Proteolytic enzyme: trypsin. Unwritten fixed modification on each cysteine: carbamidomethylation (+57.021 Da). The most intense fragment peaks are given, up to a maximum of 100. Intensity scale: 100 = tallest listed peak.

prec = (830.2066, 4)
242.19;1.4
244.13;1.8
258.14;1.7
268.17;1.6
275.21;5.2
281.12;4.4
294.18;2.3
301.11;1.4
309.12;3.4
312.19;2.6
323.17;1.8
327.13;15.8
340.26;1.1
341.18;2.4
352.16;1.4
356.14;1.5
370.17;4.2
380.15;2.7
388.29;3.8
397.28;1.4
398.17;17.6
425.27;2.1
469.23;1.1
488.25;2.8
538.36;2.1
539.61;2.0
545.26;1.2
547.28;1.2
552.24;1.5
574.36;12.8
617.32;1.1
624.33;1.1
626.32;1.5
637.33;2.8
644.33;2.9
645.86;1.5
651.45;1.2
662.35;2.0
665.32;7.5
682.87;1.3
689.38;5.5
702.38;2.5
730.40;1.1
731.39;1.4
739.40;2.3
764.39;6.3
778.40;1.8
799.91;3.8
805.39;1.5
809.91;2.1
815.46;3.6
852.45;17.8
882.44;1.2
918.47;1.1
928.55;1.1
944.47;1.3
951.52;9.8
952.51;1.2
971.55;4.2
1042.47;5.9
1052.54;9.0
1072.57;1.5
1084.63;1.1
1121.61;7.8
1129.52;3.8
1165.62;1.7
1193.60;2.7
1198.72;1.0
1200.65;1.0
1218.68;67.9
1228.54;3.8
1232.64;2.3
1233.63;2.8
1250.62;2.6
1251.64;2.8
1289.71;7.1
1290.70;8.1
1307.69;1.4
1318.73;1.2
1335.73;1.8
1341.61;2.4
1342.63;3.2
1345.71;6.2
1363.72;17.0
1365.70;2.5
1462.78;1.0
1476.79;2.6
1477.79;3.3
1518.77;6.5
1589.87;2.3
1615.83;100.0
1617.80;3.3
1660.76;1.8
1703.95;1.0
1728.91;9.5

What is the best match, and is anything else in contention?
AVSTFGVDKFPTLILLPGGDAPGLVYDGEIKK [99%]

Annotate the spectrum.
242.19: internal IK, 244.13: internal DK, 258.14: b3, 268.17: internal LPG, 275.21: y2, 294.18: internal PTL-H2O, 301.11: internal GGDA, 312.19: internal PTL, 327.13: internal PGGD, 340.26: internal LIL, 341.18: b4-H2O, 388.29: y3, 398.17: internal PGGDA, 425.27: internal PTLI, 488.25: b5-H2O, 538.36: internal PTLIL, 574.36: y5, 644.33: b7-H2O, 651.45: internal PTLILL, 662.35: b7, 689.38: y6, 730.40: b14-NH3^2, 731.39: y14^2, 799.91: y16-NH3^2, 852.45: y7, 951.52: y8, 1052.54: b10, 1121.61: y10, 1200.65: y11-H2O, 1218.68: y11, 1232.64: b12-H2O, 1289.71: y12, 1290.70: y12 M+1, 1335.73: a13, 1345.71: b13-H2O, 1363.72: b13, 1518.77: y15, 1615.83: y16, 1728.91: y17

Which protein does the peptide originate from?
protein disulfide-isomerase (SMACR_01494, A0A8S8ZG83), residues 203 to 234.